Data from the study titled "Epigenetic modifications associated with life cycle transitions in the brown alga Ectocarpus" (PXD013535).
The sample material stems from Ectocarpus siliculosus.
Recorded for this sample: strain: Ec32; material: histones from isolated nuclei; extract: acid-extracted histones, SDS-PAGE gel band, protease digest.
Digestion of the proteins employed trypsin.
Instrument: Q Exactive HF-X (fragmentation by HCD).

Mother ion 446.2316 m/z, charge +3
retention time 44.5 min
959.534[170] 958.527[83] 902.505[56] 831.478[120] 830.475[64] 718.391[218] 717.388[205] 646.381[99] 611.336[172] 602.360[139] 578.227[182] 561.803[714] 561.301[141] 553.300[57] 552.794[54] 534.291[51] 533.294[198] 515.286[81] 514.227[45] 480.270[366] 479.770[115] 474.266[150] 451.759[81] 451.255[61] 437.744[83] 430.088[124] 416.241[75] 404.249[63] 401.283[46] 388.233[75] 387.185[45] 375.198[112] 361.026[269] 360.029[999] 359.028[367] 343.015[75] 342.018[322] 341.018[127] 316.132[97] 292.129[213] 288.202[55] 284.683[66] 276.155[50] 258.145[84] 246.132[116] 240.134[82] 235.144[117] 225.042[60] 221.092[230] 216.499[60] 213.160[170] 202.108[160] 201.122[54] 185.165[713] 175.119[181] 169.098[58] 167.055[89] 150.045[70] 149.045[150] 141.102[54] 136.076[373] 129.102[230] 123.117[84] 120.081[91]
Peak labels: immonium F (120.081), y1-H2O (129.102), a2 (141.102), b2 (169.098), y2-H2O (258.145), y2 (276.155), b3 (316.132), y3 (404.249), y7(2+) (437.744), b5-CH4SO (514.227), y4-H2O (515.286), y4 (533.294), b5 (578.227), y5 (646.381)
Proposed peptide: PAM(+15.99)FDLIEKEK
Estimated confidence: highly likely
Calculated mass: 1335.6744 Da; Error: -1.1 ppm; Share of listed intensity explained: 14%; Backbone bonds with an ion: 8 of 10; Source protein: Serine hydroxymethyltransferase (SHMT2, D8LFD6); Species: Ectocarpus siliculosus; Precursor neutral mass: 1335.673 Da; Termini: one end was not made by the enzyme; Order not shown by the fragments: P1-A2, E10-K11